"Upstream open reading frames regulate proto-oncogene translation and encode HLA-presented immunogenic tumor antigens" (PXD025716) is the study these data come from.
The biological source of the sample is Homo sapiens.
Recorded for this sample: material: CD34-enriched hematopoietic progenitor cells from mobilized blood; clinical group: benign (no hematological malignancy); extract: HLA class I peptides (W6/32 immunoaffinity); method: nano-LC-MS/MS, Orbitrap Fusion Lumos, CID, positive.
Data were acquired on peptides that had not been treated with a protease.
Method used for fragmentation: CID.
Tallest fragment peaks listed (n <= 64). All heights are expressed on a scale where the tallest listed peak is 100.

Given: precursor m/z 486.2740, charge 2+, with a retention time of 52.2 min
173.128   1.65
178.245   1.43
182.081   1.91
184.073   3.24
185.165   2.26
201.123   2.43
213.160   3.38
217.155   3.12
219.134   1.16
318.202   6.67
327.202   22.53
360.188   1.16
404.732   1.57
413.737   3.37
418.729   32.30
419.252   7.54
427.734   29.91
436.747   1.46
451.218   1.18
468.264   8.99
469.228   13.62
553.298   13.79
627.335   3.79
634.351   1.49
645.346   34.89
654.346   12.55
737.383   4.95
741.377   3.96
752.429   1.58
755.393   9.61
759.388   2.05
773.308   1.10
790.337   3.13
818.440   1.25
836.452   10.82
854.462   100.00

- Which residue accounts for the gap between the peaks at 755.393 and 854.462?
  Measured gap 99.069 versus residue mass 99.068: a match to valine (V).

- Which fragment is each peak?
  173.13  int. TV-CO
185.17  a2
201.12  int. TV
213.16  b2
217.16  y2
318.20  y3
327.20  b3
419.25  y4
553.30  b5
627.34  y6-H2O
645.35  y6
654.35  b6
737.38  b7-H2O
741.38  y7-H2O
755.39  b7
759.39  y7
836.45  b8-H2O
854.46  b8

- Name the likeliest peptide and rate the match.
  VLNPETTVV
P(correct): 0.99

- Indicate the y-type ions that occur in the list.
  y2, y3, y4, y6 and y7.

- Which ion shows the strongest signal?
  Ion: b8. m/z: 854.462. Corresponds to the first 8 residues (VLNPETTV), charge 1+.